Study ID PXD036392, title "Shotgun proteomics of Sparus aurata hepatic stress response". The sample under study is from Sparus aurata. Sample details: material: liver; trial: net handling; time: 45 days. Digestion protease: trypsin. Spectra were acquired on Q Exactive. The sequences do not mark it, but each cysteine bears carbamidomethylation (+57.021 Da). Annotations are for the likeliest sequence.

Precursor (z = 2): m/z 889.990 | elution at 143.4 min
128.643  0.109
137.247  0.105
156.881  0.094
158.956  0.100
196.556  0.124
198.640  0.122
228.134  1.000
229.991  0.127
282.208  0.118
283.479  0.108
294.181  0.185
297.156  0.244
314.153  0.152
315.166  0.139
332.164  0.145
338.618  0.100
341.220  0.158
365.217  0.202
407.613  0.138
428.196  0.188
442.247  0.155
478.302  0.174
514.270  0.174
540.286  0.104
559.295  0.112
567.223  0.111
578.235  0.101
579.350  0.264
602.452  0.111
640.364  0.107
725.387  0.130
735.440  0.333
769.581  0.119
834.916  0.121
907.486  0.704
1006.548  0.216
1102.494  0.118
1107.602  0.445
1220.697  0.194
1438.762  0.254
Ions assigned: 294.181 [y(2) +FK] | 365.217 [y(3) +A] | 478.302 [y(4) +L] | 579.350 [y(5) +T] | 735.440 [y(7) +GV] | 907.486 [y(9) +GD] | 1006.548 [y(10) +V] | 1107.602 [y(11) +T] | 1220.697 [y(12) +L] | 1438.762 [y(14) +SM] | 228.134 [b(2) +IN] | 341.220 [b(3) +L] | 559.295 [b(5) +SM] | 297.156 [internal-NLS-H2O] | 314.153 [internal-LSM-H2O] | 315.166 [internal-NLS] | 332.164 [internal-LSM]
Likeliest peptide: INLSMLTVGDGVTLAFK (very strong)
Mods: none
Elemental formula: C80H135N19O24S
Intensity explained: 64%
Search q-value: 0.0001
Protein match: Catechol-O-methyltransferase domain containing 1 (COMTD1, A0A671WL19)
Observed mass: 1777.965 Da
Stretches of unproven order: I1-N2, S4-M5, G9-D10, G11-V12, F16-K17